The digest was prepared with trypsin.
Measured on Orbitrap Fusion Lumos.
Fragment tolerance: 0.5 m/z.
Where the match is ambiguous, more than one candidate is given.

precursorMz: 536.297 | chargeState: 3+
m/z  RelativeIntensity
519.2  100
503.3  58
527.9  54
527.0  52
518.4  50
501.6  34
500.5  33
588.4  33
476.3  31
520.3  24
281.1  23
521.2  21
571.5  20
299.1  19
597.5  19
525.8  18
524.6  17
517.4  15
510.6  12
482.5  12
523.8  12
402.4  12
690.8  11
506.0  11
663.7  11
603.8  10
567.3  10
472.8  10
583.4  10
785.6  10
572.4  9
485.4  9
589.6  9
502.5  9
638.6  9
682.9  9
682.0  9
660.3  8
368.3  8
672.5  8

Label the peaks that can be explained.
y3 +LNR: 402.4
y4 +W: 588.4
y5++ +F: 368.3
y7++ +FS: 485.4
y9++ +PV: 583.4
y11++ +SQ: 690.8
b7: 785.6
b9++ +SF: 510.6
b9-H2O++: 501.6
b6 or y10-H2O++: 638.6
y4 isotope: 589.6

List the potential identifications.
#1 LISQPVFSFWLNR - 0.99

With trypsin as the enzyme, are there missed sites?
Zero missed sites.

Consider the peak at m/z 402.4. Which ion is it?
That's y3 at m/z 402.4, in other words the last 3 residues (LNR), charge 1+.

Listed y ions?
y3, y4, y5, y7, y9 and y11.